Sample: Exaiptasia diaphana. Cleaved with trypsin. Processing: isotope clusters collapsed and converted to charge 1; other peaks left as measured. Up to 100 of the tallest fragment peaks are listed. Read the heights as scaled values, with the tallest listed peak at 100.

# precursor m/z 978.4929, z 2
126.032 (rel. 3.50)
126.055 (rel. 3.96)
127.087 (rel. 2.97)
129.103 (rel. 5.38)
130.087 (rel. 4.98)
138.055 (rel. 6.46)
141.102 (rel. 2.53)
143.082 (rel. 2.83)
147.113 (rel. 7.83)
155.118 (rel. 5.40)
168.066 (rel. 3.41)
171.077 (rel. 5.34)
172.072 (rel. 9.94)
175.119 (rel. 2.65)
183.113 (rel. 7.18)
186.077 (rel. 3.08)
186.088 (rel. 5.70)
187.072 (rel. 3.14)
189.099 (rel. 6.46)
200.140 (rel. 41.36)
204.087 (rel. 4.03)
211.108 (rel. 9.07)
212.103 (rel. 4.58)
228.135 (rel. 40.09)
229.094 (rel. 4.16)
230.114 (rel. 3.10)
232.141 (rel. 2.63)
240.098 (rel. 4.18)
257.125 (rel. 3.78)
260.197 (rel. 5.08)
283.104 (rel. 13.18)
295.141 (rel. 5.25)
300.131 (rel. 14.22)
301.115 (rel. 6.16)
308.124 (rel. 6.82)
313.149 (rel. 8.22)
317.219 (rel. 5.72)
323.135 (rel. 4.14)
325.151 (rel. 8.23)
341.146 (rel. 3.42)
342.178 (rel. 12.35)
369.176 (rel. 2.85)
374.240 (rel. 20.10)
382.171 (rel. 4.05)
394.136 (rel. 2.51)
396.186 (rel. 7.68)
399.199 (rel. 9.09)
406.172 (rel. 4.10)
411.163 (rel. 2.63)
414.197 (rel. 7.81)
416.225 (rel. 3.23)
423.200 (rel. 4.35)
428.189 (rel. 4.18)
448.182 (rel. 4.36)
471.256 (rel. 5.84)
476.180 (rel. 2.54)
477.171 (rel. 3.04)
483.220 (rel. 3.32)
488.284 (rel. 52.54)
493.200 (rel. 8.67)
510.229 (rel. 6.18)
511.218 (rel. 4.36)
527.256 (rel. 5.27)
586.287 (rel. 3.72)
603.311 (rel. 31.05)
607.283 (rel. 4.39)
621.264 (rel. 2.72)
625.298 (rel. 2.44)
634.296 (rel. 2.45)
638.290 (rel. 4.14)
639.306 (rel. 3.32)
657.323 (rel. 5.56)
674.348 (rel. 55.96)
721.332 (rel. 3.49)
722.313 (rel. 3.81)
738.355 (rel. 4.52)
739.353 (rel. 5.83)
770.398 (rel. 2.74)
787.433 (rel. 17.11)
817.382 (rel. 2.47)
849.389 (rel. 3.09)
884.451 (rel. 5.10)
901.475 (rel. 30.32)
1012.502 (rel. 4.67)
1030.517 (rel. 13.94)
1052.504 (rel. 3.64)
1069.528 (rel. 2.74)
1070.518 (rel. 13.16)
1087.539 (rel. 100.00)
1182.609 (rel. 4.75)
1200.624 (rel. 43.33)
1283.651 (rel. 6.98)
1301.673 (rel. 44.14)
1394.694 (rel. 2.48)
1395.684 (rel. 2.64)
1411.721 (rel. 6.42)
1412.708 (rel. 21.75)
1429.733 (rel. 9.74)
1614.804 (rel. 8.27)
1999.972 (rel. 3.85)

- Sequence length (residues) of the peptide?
  19 residues long.

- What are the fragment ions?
    129.103 y1-H2O+
  130.087 y1-NH3+
  147.113 y1+
  172.072 internal NG
  186.088 internal GQ
  187.072 internal GE
  200.140 a2+
  211.108 b2-NH3+
  212.103 internal QT-H2O
  228.135 b2+
  229.094 internal NGG
  230.114 internal QT
  257.125 internal QQ
  260.197 y2+
  283.104 internal GEN-H2O
  300.131 internal NGQ
  301.115 internal GEN
  317.219 y3+
  325.151 b3-NH3+
  342.178 b3+
  374.240 y4+
  382.171 b4-NH3+
  399.199 b4+
  414.197 internal LGEN
  428.189 internal NGQQ
  471.256 y5-NH3+
  488.284 y5+
  510.229 b5-NH3+
  527.256 b5+
  586.287 y6-NH3+
  603.311 y6+
  638.290 b6-NH3+
  657.323 y7-NH3+
  674.348 y7+
  738.355 b7-H2O+
  770.398 y8-NH3+
  787.433 y8+
  884.451 y9-NH3+
  901.475 y9+
  1012.502 y10-H2O+
  1030.517 y10+
  1069.528 y11-H2O+
  1070.518 y11-NH3+
  1087.539 y11+
  1182.609 y12-H2O+
  1200.624 y12+
  1283.651 y13-H2O+
  1301.673 y13+
  1411.721 y14-H2O+
  1412.708 y14-NH3+
  1429.733 y14+
  1614.804 y16+

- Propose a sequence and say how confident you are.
  NLNGQQTLGENIADNGGIK
Estimated confidence: 99%
Could also be: none found

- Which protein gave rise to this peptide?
  Endothelin-converting enzyme 1 (A0A913Y2U5), residues 656 to 674.

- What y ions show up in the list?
  y1, y2, y3, y4, y5, y6, y7, y8, y9, y10, y11, y12, y13, y14 and y16.